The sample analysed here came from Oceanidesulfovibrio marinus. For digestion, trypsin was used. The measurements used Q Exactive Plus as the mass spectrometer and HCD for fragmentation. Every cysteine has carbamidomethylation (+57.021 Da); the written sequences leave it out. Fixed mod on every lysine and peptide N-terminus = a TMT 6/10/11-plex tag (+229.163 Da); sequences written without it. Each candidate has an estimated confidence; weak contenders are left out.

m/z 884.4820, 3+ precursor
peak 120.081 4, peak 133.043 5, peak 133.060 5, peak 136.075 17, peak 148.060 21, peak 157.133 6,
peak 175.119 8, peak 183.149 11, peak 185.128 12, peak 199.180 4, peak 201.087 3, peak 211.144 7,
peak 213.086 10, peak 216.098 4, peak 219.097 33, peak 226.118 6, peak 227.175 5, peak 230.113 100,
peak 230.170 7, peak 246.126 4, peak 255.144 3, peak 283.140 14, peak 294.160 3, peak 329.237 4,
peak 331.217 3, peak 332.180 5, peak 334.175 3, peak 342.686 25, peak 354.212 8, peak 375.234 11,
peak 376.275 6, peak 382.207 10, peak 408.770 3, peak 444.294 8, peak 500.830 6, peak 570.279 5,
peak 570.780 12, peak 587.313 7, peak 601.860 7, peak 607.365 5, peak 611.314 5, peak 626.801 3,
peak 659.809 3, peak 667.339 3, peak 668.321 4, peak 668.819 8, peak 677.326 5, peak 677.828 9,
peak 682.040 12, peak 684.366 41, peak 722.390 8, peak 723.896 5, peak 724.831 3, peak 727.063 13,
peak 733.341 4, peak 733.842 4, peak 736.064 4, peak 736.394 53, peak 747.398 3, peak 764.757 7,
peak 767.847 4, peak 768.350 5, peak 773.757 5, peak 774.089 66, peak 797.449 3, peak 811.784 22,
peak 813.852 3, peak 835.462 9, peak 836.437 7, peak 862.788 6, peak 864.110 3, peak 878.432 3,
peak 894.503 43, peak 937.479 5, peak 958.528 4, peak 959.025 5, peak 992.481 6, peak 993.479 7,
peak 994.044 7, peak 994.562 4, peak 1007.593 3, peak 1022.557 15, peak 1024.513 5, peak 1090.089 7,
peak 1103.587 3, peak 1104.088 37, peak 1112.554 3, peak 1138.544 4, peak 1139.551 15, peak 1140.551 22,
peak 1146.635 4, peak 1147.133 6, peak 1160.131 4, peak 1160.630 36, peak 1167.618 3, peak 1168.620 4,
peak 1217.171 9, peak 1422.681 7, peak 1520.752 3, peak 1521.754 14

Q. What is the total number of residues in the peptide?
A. Number of residues: 20.

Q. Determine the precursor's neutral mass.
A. 2650.424 Da; that is (m/z − 1.00728) times 3.

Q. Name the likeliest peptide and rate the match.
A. KTQALSDEDREALAGYLLAE
Confidence: 0.98

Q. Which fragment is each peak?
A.
ion	m/z
Y immonium	136.075
y(1)	148.060
y(2)-H2O	201.087
y(2)	219.097
intact tag	230.170
y(3)	332.180
int(GYL)	334.175
b(3)++	408.770
b(5)++	500.830
b(7)++	601.860
b(9)++	723.896
y(7)	736.394
b(13)++	958.528
b(13)++ isotope	959.025
b(14)++	994.044
b(15)++	1022.557
b(16)++	1104.088
b(17)++	1160.630
b(18)++	1217.171